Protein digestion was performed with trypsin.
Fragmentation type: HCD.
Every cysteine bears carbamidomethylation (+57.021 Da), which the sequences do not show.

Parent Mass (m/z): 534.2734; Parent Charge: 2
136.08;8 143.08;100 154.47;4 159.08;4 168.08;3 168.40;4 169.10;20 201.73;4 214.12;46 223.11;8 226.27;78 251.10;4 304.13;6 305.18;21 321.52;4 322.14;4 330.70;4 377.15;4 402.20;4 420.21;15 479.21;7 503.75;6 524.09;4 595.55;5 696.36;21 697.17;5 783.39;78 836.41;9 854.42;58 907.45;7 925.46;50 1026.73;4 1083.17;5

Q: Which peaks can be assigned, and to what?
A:
305.18  y3 +SAK
420.21  y4 +D
696.36  y6 +YL
783.39  y7 +S
854.42  y8 +A
925.46  y9 +A
143.08  b2 +AA
214.12  b3 +A
402.20  y4-H2O
836.41  y8-H2O
907.45  y9-H2O
159.08  internal AS
223.11  internal SY-CO
251.10  internal SY
304.13  internal ASY-H2O
322.14  internal ASY
479.21  internal SYLD
136.08  immonium Y

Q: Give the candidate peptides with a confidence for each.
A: AAAASYLDSAK
Chance of being right: 0.99
Next best: n/a

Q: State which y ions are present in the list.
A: y3, y4, y6, y7, y8 and y9.

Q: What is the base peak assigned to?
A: m/z 143.08: b2, the first 2 residues (AA), charge 1+.

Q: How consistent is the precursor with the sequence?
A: The calculated m/z equals 534.2720; accordingly, the error equals +2.6 ppm.